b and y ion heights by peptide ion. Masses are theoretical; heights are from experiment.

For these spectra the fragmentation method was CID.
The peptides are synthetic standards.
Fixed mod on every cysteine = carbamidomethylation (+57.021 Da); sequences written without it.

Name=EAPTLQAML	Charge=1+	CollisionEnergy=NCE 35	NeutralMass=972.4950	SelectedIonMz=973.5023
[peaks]
399.187	1 [b4]
462.238	7 [y4]
512.271	3 [b5]
575.322	4 [y5]
640.330	14 [b6]
676.370	4 [y6]
711.367	35 [b7]
773.423	84 [y7]
842.408	100 [b8]
844.460	3 [y8]
$$$$

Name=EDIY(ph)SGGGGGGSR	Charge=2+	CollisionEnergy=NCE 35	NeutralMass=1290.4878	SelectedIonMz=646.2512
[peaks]
245.077	4 [b2]
262.151	4 [y2]
302.644	2 [y8++]
319.172	6 [y3]
358.161	7 [b3]
376.194	13 [y4]
433.215	18 [y5]
467.674	33 [y10++]
490.237	23 [y6]
524.216	68 [y11++]
547.258	27 [y7]
581.730	5 [y12++]
601.191	21 [b4]
604.280	61 [y8]
688.223	4 [b5]
691.312	100 [y9]
745.244	3 [b6]
802.266	3 [b7]
859.287	2 [b8]
916.308	4 [b9]
934.341	52 [y10]
973.330	2 [b10]
1030.351	2 [b11]
1047.426	5 [y11]
1117.383	2 [b12]
$$$$

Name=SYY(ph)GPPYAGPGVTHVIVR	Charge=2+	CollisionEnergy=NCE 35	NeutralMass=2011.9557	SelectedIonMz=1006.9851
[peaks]
387.271	11 [y3]
486.340	10 [y4]
489.298	1 [y9++]
494.132	2 [b3]
551.154	3 [b4]
623.399	10 [y5]
648.207	1 [b5]
683.385	5 [y13++]
724.446	26 [y6]
731.912	83 [y14++]
745.259	2 [b6]
760.423	46 [y15++]
764.319	1 [b14++]
823.515	6 [y7]
880.536	6 [y8]
881.937	31 [y16++]
908.323	13 [b7]
919.929	1 [b17++]
963.469	5 [y17++]
977.589	42 [y9]
979.360	32 [b8]
1034.611	100 [y10]
1036.381	12 [b9]
1105.648	49 [y11]
1133.434	2 [b10]
1190.455	1 [b11]
1268.711	8 [y12]
1289.524	9 [b12]
1365.764	17 [y13]
1390.572	2 [b13]
1462.817	6 [y14]
1519.838	7 [y15]
1527.630	4 [b14]
1626.699	10 [b15]
1739.783	8 [b16]
1838.851	12 [b17]
$$$$

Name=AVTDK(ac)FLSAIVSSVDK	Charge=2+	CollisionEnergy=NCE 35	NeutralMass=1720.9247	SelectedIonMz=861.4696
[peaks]
262.140	5 [y2]
272.160	1 [b3]
361.208	4 [y3]
387.187	8 [b4]
448.240	25 [y4]
488.261	4 [b9++]
535.272	72 [y5]
557.293	16 [b5]
583.327	2 [y11++]
634.341	61 [y6]
668.380	12 [y12++]
704.361	26 [b6]
725.893	7 [y13++]
730.903	3 [b14++]
747.425	50 [y7]
776.417	59 [y14++]
788.417	4 [b15++]
817.445	44 [b7]
818.462	71 [y8]
825.951	4 [y15++]
904.477	16 [b8]
905.494	100 [y9]
975.515	19 [b9]
1018.578	61 [y10]
1088.599	34 [b10]
1165.646	53 [y11]
1187.667	38 [b11]
1274.699	13 [b12]
1335.752	11 [y12]
1450.779	7 [y13]
1460.800	1 [b14]
1551.826	4 [y14]
1575.826	4 [b15]
$$$$

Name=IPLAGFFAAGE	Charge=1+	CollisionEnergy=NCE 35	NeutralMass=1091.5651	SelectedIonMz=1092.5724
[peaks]
347.156	3 [y4]
395.265	2 [b4]
452.287	1 [b5]
494.225	18 [y5]
599.355	14 [b6]
641.293	3 [y6]
698.314	6 [y7]
746.424	27 [b7]
769.352	12 [y8]
817.461	53 [b8]
882.436	7 [y9]
888.498	100 [b9]
945.519	33 [b10]
979.488	19 [y10]
$$$$

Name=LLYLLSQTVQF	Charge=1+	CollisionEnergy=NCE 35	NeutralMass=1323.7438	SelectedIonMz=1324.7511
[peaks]
503.323	8 [b4]
616.407	14 [b5]
622.320	5 [y5]
703.439	13 [b6]
709.352	11 [y6]
822.436	6 [y7]
831.497	32 [b7]
932.545	48 [b8]
935.520	10 [y8]
1031.614	92 [b9]
1098.583	11 [y9]
1159.672	100 [b10]
1211.667	5 [y10]
$$$$

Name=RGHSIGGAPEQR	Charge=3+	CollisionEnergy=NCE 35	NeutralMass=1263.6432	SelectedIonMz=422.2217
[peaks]
175.119	1 [y1]
176.098	3 [b3++]
214.130	2 [b2]
219.614	10 [b4++]
265.140	53 [y4++]
276.156	21 [b5++]
300.659	4 [y5++]
303.178	18 [y2]
304.667	21 [b6++]
333.178	55 [b7++]
351.189	14 [b3]
357.680	4 [y7++]
368.696	100 [b8++]
414.222	4 [y8++]
417.222	1 [b9++]
432.220	7 [y3]
438.221	21 [b4]
457.738	2 [y9++]
481.744	9 [b10++]
529.273	93 [y4]
545.773	1 [b11++]
551.305	9 [b5]
600.310	4 [y5]
608.326	4 [b6]
657.331	12 [y6]
665.348	6 [b7]
714.353	75 [y7]
736.385	20 [b8]
$$$$

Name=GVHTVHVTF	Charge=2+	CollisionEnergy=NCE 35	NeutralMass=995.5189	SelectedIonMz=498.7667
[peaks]
166.086	6 [y1]
267.134	30 [y2]
294.156	7 [b3]
316.169	7 [b6++]
352.192	2 [y6++]
366.202	25 [y3]
395.204	4 [b4]
416.227	100 [b8++]
420.722	38 [y7++]
470.256	2 [y8++]
602.330	2 [y5]
631.331	14 [b6]
703.377	10 [y6]
730.399	41 [b7]
831.447	5 [b8]
840.436	2 [y7]
$$$$

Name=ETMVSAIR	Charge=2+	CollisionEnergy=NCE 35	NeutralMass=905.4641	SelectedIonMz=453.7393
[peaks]
175.119	14 [y1]
231.098	2 [b2]
288.203	14 [y2]
338.694	6 [y6++]
359.240	18 [y3]
362.138	3 [b3]
446.272	100 [y4]
545.341	13 [y5]
676.381	7 [y6]
$$$$

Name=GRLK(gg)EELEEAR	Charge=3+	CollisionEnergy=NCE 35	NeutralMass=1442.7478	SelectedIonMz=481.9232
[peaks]
175.119	6 [y1]
214.130	4 [b2]
246.156	29 [y2]
252.624	2 [y4++]
285.180	14 [b4++]
309.166	14 [y5++]
327.214	7 [b3]
349.701	18 [b5++]
373.688	3 [y6++]
375.199	41 [y3]
414.222	34 [b6++]
438.209	29 [y7++]
470.764	98 [b7++]
504.241	100 [y4]
535.285	18 [b8++]
559.278	6 [y8++]
569.352	10 [b4]
599.807	17 [b9++]
615.820	42 [y9++]
617.325	51 [y5]
635.325	5 [b10++]
693.870	5 [y10++]
698.394	12 [b5]
746.368	14 [y6]
827.437	13 [b6]
875.411	5 [y7]
$$$$

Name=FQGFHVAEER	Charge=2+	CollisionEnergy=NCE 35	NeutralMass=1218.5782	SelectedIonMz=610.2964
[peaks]
175.119	2 [y1]
276.134	19 [b2]
304.162	40 [y2]
333.156	14 [b3]
370.688	9 [y6++]
433.204	8 [y3]
444.222	3 [y7++]
472.733	44 [y8++]
480.224	5 [b4]
504.241	46 [y4]
536.762	9 [y9++]
603.310	27 [y5]
617.283	8 [b5]
716.352	28 [b6]
740.369	59 [y6]
787.389	8 [b7]
887.437	13 [y7]
916.431	44 [b8]
944.458	100 [y8]
1045.474	8 [b9]
1072.517	2 [y9]
$$$$

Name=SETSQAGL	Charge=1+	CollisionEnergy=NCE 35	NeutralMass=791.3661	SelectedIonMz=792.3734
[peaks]
318.130	6 [b3]
388.219	15 [y4]
405.162	3 [b4]
475.251	10 [y5]
533.220	34 [b5]
576.299	33 [y6]
604.257	100 [b6]
661.279	31 [b7]
$$$$

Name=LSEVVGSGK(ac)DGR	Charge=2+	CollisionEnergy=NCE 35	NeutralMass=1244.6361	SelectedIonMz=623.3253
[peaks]
201.123	2 [b2]
232.140	4 [y2]
330.166	6 [b3]
347.167	6 [y3]
409.212	2 [y8++]
429.234	20 [b4]
458.746	1 [y9++]
517.273	5 [y4]
523.267	9 [y10++]
528.303	31 [b5]
566.783	6 [y11++]
574.294	21 [y5]
585.324	7 [b6]
661.326	19 [y6]
672.356	7 [b7]
718.348	100 [y7]
729.378	2 [b8]
817.416	46 [y8]
899.483	5 [b9]
916.485	10 [y9]
1014.510	5 [b10]
1045.527	2 [y10]
$$$$

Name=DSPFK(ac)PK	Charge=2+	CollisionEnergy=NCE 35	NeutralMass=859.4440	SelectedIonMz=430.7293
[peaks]
203.066	6 [b2]
244.166	9 [y2]
329.700	100 [y5++]
373.216	2 [y6++]
414.271	5 [y3]
561.340	5 [y4]
617.293	3 [b5]
658.392	17 [y5]
$$$$